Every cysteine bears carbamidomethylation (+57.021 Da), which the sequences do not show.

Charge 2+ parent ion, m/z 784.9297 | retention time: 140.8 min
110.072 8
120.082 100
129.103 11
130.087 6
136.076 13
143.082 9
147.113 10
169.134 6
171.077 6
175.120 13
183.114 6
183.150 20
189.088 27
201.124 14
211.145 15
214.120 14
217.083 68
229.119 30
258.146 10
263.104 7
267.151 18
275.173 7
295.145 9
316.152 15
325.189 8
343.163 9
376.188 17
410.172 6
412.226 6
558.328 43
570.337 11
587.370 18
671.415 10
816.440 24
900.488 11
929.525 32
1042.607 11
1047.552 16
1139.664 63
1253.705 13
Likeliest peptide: SEVNPIINDLWLR
Match confidence: firm, 99%
Other candidates: none close
PTMs: none; Chemical formula: C71H113N19O21; Monoisotopic mass: 1567.8358 Da; Error: +5.7 ppm; Bond coverage: 8 of 12; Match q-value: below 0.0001; Measured neutral mass: 1567.845 Da; Order taken from the database: S1-E2, N8-D9, L10-L12
Peak annotations: 175.120 [y1], 189.088 [a2], 217.083 [b2], 316.152 [b3], 325.189 [internal NPI], 343.163 [internal EVN], 570.337 [y9++], 587.370 [y4], 816.440 [y6], 929.525 [y7], 1042.607 [y8], 1139.664 [y9], 1253.705 [y10]
Looks chimeric with: IDFFFNDLPSVQK [z=2] - 147.113 [y1], 229.119 [b2], 275.173 [y2], 376.188 [b3], 558.328 [y5], 671.415 [y6], 900.488 [y8], 1047.552 [y9]

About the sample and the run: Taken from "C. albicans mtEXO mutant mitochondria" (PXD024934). Sampled organism(s): Candida albicans. Sample conditions: material: isolated mitochondria; extract: FASP trypsin digest. Proteins were subjected to digestion with trypsin. Data were collected with HCD fragmentation on LTQ Orbitrap Elite.